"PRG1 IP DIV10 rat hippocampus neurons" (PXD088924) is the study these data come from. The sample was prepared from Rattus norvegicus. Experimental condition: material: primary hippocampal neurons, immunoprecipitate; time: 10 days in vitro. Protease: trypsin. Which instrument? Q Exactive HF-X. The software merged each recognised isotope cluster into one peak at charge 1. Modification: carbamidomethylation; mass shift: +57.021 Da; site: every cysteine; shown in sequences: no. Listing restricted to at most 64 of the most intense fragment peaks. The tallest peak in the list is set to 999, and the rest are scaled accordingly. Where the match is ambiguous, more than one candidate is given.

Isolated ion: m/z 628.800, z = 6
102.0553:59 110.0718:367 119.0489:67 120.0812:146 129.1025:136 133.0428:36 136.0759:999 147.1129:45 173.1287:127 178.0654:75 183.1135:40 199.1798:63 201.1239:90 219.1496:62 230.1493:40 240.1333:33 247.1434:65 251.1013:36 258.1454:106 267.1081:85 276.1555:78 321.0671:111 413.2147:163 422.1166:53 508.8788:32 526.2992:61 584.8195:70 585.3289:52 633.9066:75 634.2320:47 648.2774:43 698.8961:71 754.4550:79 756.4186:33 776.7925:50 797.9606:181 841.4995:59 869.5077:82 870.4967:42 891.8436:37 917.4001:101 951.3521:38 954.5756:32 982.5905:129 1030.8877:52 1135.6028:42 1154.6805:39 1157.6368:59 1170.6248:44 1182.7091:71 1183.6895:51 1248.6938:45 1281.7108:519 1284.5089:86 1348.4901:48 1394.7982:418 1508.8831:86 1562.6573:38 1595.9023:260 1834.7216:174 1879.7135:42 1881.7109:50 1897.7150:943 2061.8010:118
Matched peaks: 147.1129 -> y1; 276.1555 -> y2; 413.2147 -> y3; 526.2992 -> y4; 584.8195 -> y9^2+; 1281.7108 -> y10; 1394.7982 -> y11; 754.4550 -> y12^2+; 797.9606 -> y13^2+; 321.0671 -> b2; 422.1166 -> b3; 776.7925 -> b12^2+; 891.8436 -> b14^2+; 1897.7150 -> b15; 1030.8877 -> b16^2+; 129.1025 -> y1-18; 258.1454 -> y2-18; 1879.7135 -> b15-18; 133.0428 -> a1; 173.1287 -> int. LS-28; 183.1135 -> int. LS-18; 201.1239 -> int. LS; 230.1493 -> int. TK; 267.1081 -> int. HE; 102.0553 -> immonium E; 110.0718 -> immonium H; 136.0759 -> immonium Y
Proposed sequence: CCTKPESERM[+15.9949]PCTEDYLSLILNRLCVLHEK
Estimated confidence: confident
Bond coverage: 15 of 29
Protein: Albumin (ALB, P02769)
Location: 460-489
Species: Bos taurus